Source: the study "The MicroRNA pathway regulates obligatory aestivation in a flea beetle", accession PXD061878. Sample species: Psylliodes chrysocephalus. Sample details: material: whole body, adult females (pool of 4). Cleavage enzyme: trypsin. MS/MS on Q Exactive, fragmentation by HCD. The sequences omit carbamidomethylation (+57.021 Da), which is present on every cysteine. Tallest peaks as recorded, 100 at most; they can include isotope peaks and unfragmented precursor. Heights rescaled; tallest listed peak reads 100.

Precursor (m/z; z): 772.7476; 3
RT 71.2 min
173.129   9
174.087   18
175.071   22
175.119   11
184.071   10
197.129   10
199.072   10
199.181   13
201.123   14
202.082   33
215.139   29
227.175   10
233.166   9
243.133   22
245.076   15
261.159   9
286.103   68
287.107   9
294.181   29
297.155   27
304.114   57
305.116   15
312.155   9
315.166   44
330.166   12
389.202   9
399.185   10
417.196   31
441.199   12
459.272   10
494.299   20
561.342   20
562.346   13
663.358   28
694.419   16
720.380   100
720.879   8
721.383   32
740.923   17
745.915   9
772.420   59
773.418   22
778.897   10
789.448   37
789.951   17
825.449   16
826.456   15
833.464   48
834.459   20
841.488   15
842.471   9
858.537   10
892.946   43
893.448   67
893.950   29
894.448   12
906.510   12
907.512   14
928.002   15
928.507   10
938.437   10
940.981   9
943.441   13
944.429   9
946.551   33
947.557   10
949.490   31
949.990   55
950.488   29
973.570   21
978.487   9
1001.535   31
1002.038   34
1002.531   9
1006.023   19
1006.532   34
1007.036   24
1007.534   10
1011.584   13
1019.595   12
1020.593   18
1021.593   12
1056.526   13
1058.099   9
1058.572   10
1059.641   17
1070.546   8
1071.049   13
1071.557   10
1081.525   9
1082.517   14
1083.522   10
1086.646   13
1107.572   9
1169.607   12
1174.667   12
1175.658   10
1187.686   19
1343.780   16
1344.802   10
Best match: NSIFYNPHGNILLLGGFGNLR
Estimated probability: 99%
Next best: none
Modifications: none | Elemental formula: C107H162N30O28 | Monoisotopic mass: 2315.2175 Da | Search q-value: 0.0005 | From protein: Eukaryotic translation initiation factor 2A (PSYICH_LOCUS9688, A0A9P0CVC7) | Protein's organism: Psylliodes chrysocephalus
Identified fragments:
mz,ion
174.087,a2
175.119,y1
184.071,b2-18
202.082,b2
297.155,b3-18
315.166,b3
459.272,y4
663.358,y6
720.380,y7
721.383,y7+i
740.923,y14^2
789.448,y15^2
789.951,y15^2+i
833.464,y8
928.002,y17^2
928.507,y17^2+i
946.551,y9
947.557,y9+i
949.490,b18-17^2
949.990,b18-17^2+i
950.488,b18-17^2+2i
1001.535,y18^2
1002.038,y18^2+i
1002.531,y18^2+2i
1006.023,b19-18^2
1006.532,b19-18^2+i
1007.036,b19-18^2+2i
1007.534,b19-18^2+3i
1059.641,y10
1343.780,y13
Another precursor seems to contribute: SSELITQDHEYGLFTVSLFK [z=3] - b2 175.071, y2 294.181, b3 304.114, b4 417.196, y4 494.299, y7 841.488, y9 1011.584